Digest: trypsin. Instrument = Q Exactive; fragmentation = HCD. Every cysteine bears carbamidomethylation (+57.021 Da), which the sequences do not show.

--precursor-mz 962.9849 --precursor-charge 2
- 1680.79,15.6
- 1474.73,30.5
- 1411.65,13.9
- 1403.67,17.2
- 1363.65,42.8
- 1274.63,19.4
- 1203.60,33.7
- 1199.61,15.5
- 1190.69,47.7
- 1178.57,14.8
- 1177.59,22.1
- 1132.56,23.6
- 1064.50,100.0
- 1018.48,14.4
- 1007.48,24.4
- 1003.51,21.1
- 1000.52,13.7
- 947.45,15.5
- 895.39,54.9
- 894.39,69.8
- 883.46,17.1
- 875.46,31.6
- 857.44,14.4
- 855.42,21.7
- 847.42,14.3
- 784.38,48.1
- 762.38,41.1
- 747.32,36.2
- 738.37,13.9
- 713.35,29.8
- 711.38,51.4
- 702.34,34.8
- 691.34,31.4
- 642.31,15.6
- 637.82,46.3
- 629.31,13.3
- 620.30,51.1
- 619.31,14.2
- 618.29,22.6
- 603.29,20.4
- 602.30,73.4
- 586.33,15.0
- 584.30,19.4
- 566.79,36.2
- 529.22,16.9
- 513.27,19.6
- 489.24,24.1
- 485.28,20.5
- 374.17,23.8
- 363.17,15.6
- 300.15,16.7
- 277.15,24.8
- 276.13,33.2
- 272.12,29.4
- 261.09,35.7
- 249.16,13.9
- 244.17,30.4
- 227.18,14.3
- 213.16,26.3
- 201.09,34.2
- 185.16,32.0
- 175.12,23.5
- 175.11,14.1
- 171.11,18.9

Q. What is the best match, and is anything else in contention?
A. FQSSAVAALQEAAEAYLVG
Conf.: very strong, 99%
Also possible: none in contention

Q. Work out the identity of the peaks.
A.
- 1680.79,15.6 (n/a)
- 1474.73,30.5 (b15)
- 1411.65,13.9 (n/a)
- 1403.67,17.2 (b14)
- 1363.65,42.8 (n/a)
- 1274.63,19.4 (b13)
- 1203.60,33.7 (b12)
- 1199.61,15.5 (n/a)
- 1190.69,47.7 (n/a)
- 1178.57,14.8 (n/a)
- 1177.59,22.1 (n/a)
- 1132.56,23.6 (b11)
- 1064.50,100.0 (n/a)
- 1018.48,14.4 (n/a)
- 1007.48,24.4 (n/a)
- 1003.51,21.1 (b10)
- 1000.52,13.7 (n/a)
- 947.45,15.5 (n/a)
- 895.39,54.9 (n/a)
- 894.39,69.8 (n/a)
- 883.46,17.1 (n/a)
- 875.46,31.6 (b9)
- 857.44,14.4 (b9-18)
- 855.42,21.7 (n/a)
- 847.42,14.3 (n/a)
- 784.38,48.1 (n/a)
- 762.38,41.1 (b8)
- 747.32,36.2 (n/a)
- 738.37,13.9 (n/a)
- 713.35,29.8 (n/a)
- 711.38,51.4 (n/a)
- 702.34,34.8 (n/a)
- 691.34,31.4 (b7)
- 642.31,15.6 (n/a)
- 637.82,46.3 (n/a)
- 629.31,13.3 (n/a)
- 620.30,51.1 (b6)
- 619.31,14.2 (n/a)
- 618.29,22.6 (n/a)
- 603.29,20.4 (n/a)
- 602.30,73.4 (b6-18)
- 586.33,15.0 (n/a)
- 584.30,19.4 (n/a)
- 566.79,36.2 (n/a)
- 529.22,16.9 (n/a)
- 513.27,19.6 (n/a)
- 489.24,24.1 (n/a)
- 485.28,20.5 (n/a)
- 374.17,23.8 (n/a)
- 363.17,15.6 (b3)
- 300.15,16.7 (n/a)
- 277.15,24.8 (n/a)
- 276.13,33.2 (b2)
- 272.12,29.4 (internal EAA)
- 261.09,35.7 (n/a)
- 249.16,13.9 (n/a)
- 244.17,30.4 (n/a)
- 227.18,14.3 (n/a)
- 213.16,26.3 (n/a)
- 201.09,34.2 (n/a)
- 185.16,32.0 (n/a)
- 175.12,23.5 (n/a)
- 175.11,14.1 (y2)
- 171.11,18.9 (n/a)

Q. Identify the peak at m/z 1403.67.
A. m/z 1403.67, ion b14, the first 14 residues (FQSSAVAALQEAAE), charge 1+.

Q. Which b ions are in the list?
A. b2, b3, b6, b7, b8, b9, b10, b11, b12, b13, b14 and b15.

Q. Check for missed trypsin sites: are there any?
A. No, none.